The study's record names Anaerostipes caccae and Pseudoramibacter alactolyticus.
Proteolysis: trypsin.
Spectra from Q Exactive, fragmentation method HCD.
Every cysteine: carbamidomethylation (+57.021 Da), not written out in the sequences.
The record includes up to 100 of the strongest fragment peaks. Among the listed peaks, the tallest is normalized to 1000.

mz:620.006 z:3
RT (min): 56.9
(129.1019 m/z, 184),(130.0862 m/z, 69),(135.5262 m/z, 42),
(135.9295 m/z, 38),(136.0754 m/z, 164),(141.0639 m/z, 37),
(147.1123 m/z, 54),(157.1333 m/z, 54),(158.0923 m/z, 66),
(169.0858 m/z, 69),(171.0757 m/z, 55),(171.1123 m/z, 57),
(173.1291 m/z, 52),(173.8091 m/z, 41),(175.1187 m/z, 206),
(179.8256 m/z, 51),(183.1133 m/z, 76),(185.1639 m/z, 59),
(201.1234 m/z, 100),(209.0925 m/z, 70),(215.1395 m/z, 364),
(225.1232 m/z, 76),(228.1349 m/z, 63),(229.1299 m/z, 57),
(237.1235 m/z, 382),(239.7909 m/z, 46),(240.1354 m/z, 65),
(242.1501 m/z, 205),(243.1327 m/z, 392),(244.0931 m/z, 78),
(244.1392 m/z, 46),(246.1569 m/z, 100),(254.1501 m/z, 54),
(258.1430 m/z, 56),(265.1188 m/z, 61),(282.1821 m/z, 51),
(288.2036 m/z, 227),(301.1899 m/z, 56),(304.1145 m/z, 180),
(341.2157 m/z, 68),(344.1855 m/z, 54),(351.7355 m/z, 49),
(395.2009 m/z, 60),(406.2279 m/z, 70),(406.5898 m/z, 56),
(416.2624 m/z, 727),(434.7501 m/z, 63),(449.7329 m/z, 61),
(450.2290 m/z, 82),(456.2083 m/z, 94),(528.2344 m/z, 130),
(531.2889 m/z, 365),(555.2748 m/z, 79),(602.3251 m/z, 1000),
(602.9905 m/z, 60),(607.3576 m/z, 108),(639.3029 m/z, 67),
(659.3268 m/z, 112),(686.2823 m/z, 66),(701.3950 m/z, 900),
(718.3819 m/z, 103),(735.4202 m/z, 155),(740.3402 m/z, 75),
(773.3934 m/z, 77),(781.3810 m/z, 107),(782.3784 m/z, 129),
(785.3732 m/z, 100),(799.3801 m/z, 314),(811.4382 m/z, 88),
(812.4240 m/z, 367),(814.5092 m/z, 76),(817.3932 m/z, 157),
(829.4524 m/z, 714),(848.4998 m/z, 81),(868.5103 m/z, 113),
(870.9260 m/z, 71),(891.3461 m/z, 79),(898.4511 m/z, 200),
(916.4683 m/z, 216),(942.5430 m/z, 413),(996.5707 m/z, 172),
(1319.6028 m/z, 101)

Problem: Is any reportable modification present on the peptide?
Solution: No, none to report.

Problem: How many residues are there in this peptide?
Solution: 18 residues.

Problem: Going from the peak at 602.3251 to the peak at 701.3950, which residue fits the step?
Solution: The gap is 99.0699, which matches valine (V), residue mass 99.0684.

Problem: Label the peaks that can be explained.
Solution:
175.1187 y1 +R
246.1569 y2 +A
416.2624 y4 +GI
531.2889 y5 +D
602.3251 y6 +A
701.3950 y7 +V
829.4524 y8 +Q
942.5430 y9 +I
243.1327 b2 +LE
344.1855 b3 +T
659.3268 b6 +SDI
817.3932 b8 +GT
916.4683 b9 +V
158.0923 y1-NH3
229.1299 y2-NH3
811.4382 y8-H2O
812.4240 y8-NH3
406.2279 y8-H2O++
225.1232 b2-H2O
528.2344 b5-H2O
799.3801 b8-H2O
898.4511 b9-H2O
215.1395 a2
171.1123 internal IG
173.1291 internal TV-CO
183.1133 internal TV-H2O
201.1234 internal TV
228.1349 internal QV
240.1354 internal GTV-H2O
242.1501 internal IQ
244.0931 internal ADG
258.1430 internal GTV
304.1145 internal TSD

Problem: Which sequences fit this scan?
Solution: LETSDIGTVIQVADGIAR
Probability correct: 99%
Next best: -

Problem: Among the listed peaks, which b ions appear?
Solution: b2, b3, b6, b8 and b9.

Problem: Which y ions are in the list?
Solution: y1, y2, y4, y5, y6, y7, y8 and y9.

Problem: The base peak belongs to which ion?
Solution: What appears at m/z 602.3251 is y6, namely the last 6 residues (ADGIAR), charge 1+.